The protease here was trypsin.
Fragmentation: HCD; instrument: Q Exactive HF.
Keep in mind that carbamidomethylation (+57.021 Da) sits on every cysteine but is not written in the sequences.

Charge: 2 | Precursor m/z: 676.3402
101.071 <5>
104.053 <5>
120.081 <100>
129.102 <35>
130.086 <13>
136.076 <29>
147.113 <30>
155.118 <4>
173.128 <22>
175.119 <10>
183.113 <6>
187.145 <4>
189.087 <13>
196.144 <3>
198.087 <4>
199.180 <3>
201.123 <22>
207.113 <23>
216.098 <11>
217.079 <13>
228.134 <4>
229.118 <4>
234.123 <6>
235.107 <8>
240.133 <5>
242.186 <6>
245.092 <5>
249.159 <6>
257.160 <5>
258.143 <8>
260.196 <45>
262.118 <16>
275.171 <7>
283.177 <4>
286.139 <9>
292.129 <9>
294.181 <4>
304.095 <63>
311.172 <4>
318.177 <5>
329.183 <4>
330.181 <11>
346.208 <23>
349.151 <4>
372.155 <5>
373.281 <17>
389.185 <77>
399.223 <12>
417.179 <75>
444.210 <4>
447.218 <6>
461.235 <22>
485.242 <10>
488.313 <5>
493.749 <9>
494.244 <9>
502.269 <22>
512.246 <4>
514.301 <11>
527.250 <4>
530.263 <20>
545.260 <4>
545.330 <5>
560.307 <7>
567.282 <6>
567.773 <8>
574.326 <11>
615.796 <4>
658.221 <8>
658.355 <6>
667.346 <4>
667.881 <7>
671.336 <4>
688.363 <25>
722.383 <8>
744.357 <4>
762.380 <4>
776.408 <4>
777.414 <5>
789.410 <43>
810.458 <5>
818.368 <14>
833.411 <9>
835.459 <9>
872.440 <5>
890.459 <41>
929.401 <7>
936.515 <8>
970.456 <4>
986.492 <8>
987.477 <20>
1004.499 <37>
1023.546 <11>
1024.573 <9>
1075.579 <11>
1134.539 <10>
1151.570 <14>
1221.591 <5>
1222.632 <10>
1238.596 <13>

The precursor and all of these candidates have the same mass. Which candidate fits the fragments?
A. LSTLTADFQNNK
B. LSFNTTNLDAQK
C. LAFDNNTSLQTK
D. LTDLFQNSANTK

B, peptide LSFNTTNLDAQK.

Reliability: 0.90
Explained peaks: Q immonium at 101.07, F immonium at 120.08, y1-H2O at 129.10, y1-NH3 at 130.09, y1 at 147.11, a2 at 173.13, b2-H2O at 183.11, b2 at 201.12, internal SF-CO at 207.11, internal NL at 228.13, internal LD at 229.12, internal FN-CO at 234.12, internal SF at 235.11, y2-H2O at 257.16, y2-NH3 at 258.14, internal FN at 262.12, y2 at 275.17, y3-NH3 at 329.18, b3-H2O at 330.18, y3 at 346.21, internal SFN at 349.15, y4-NH3 at 444.21, y4 at 461.24, y9-H2O(2+) at 493.75, y9-NH3(2+) at 494.24, y10-H2O(2+) at 567.28, y10-NH3(2+) at 567.77, y5 at 574.33, p-H2O(2+) at 667.35, y6-NH3 at 671.34, y6 at 688.36, y7 at 789.41, y8-H2O at 872.44, y8 at 890.46, y9-H2O at 986.49, y9-NH3 at 987.48, y9 at 1004.50, y10-NH3 at 1134.54, y10 at 1151.57, y11 at 1238.60
Another precursor seems to contribute: GGTISTISPVTYR, charge 2, m/z 676.36; its peaks: y1 at 175.12, b3 at 216.10, y6 at 722.38, y8 at 936.52, y9 at 1023.55